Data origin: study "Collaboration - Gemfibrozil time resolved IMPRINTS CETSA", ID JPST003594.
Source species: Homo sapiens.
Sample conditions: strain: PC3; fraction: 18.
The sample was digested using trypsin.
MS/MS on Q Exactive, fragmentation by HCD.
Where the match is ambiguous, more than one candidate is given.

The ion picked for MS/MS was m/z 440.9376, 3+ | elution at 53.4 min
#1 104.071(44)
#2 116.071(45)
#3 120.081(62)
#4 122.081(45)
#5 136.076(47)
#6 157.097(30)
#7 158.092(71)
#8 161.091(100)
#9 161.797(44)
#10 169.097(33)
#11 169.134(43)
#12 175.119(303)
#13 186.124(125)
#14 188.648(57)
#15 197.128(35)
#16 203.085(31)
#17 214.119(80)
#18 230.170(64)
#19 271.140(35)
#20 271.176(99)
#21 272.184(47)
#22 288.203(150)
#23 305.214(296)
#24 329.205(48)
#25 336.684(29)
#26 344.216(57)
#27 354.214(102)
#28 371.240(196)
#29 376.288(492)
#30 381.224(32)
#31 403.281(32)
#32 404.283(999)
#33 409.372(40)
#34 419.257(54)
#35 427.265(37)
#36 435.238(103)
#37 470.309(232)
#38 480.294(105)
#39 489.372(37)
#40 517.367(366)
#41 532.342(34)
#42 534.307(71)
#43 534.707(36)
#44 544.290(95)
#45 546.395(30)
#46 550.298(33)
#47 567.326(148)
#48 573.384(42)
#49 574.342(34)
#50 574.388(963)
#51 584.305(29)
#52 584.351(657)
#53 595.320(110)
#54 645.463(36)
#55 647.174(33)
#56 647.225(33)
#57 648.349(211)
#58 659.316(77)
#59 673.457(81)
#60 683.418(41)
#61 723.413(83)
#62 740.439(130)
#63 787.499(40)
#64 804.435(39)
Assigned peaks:
175.119	y1+ +R
288.203	y2+ +L
435.238	y3+ +M[Oxidation]
534.307	y4+ +V
648.349	y5+ +N
804.435	y7+ +GV
404.283	b1+ +[TMTpro]-V
517.367	b2+ +L
574.388	b3+ +G
673.457	b4+ +V
787.499	b5+ +N
158.092	y1-NH3+
271.176	y2-NH3+
371.240	y3-CH4SO+
470.309	y4-CH4SO+
584.351	y5-CH4SO+
683.418	y6-CH4SO+
740.439	y7-CH4SO+
376.288	a1+
489.372	a2+
546.395	a3+
645.463	a4+
157.097	internal GV
186.124	internal VN-CO
214.119	internal VN
271.140	internal GVN
305.214	whole tag
Match: [TMTpro]-VLGVNVM[Oxidation]LR
Estimated confidence: confident
Formula: C52[13C]7H106N14[15N]2O15S | Share of listed intensity explained: 75% | Source protein: Cellular retinoic acid-binding protein 2 (CRABP2, P29373) | Residues: 22-30 | Organism: Homo sapiens | Neutral mass: 1319.791 Da